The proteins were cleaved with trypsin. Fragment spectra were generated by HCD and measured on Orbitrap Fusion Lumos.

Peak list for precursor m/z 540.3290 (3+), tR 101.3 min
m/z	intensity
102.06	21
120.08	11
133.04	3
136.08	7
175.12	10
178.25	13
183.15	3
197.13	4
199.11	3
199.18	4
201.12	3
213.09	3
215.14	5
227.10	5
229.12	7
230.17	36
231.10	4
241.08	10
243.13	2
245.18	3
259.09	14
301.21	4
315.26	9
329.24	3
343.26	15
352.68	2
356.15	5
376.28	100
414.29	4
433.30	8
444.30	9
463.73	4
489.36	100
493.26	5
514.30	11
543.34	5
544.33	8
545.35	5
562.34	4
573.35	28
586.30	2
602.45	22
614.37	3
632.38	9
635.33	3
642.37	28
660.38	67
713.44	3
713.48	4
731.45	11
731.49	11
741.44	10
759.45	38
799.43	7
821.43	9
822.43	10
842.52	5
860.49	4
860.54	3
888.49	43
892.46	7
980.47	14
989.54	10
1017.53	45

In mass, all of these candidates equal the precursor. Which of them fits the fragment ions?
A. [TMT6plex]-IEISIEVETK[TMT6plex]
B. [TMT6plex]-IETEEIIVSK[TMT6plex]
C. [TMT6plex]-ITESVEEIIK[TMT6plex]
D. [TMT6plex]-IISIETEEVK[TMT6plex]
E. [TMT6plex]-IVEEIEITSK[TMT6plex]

Final answer: C, [TMT6plex]-ITESVEEIIK[TMT6plex]. In terms of matched b and y ions, the counts are 2 for A, 3 for B, 13 for C, 2 for D and 2 for E.

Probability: 99%
Peak annotations: {"376.28": "y1+ +K[TMT6plex]", "489.36": "y2+ +I", "245.18": "y2++", "602.45": "y3+ +I", "731.49": "y4+ +E", "860.54": "y5+ +E", "343.26": "b1+ +[TMT6plex]-I", "444.30": "b2+ +T", "573.35": "b3+ +E", "660.38": "b4+ +S", "759.45": "b5+ +V", "888.49": "b6+ +E", "1017.53": "b7+ +E", "713.48": "y4-H2O+", "842.52": "y5-H2O+", "642.37": "b4-H2O+", "741.44": "b5-H2O+", "315.26": "a1+", "545.35": "a3+", "632.38": "a4+", "731.45": "a5+", "860.49": "a6+", "989.54": "a7+", "201.12": "int(VE-CO)", "213.09": "int(TE-H2O)", "215.14": "int(EI-CO)", "229.12": "int(VE)", "231.10": "int(TE)", "241.08": "int(EE-H2O)", "243.13": "int(EI)", "259.09": "int(EE)", "102.06": "immonium E", "230.17": "whole tag"}